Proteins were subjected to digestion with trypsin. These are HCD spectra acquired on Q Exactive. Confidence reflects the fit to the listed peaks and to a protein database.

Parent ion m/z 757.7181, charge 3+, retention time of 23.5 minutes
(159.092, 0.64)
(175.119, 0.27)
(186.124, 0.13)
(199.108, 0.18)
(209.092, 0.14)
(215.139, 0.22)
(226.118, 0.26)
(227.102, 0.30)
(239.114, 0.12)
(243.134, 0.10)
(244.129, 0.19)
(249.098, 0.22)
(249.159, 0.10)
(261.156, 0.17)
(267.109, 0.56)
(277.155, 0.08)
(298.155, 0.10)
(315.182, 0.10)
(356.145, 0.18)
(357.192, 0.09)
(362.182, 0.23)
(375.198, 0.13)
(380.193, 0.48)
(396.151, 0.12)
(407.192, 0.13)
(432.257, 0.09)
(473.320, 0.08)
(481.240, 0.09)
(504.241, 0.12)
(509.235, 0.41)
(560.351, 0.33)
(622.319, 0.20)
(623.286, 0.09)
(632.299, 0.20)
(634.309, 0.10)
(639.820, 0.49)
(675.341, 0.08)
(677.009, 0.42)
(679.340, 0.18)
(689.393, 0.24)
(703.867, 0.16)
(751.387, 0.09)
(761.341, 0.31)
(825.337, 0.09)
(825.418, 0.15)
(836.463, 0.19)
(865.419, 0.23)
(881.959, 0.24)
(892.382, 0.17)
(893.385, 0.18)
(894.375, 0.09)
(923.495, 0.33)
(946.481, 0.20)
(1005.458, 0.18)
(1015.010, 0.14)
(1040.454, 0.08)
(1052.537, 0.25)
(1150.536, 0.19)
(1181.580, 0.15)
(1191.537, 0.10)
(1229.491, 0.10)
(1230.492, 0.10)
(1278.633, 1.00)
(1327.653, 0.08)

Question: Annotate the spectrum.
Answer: 1278.633 (y11), 159.092 (W immonium), 267.109 (int. EH), 639.820 (y11 2+), 380.193 (b3), 677.009 (y17 3+), 509.235 (b4), 923.495 (y8), 560.351 (y5), 227.102 (int. PE), 1052.537 (y9), 881.959 (y15 2+), 689.393 (y6), 865.419 (b7), 362.182 (b3-H2O), 249.098 (int. EH-H2O), 215.139 (a2), 946.481 (y16 2+), 622.319 (b5), 836.463 (y7), 199.108 (int. PE-CO), 679.340 (b6), 356.145 (int. PEE), 703.867 (y12 2+), 825.418 (y14 2+), 1181.580 (y10), 1015.010 (y17 2+), 209.092 (int. PE-H2O), 239.114 (int. EH-CO), 396.151 (int. EHE), 315.182 (int. WK), 243.134 (b2), 357.192 (int. LGW), 481.240 (a4), 473.320 (y4)

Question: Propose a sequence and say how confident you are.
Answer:
1. IEHELGWKPEESFESGIRK (confidence 99%)
Probable co-eluting peptide: TGEVHDGESTTDFMEQEAER (3+, m/z 756.65): 175.119 (y1), 375.198 (y3), 504.241 (y4), 632.299 (y5), 761.341 (y6), 825.337 (b8), 892.382 (y7), 1229.491 (b12)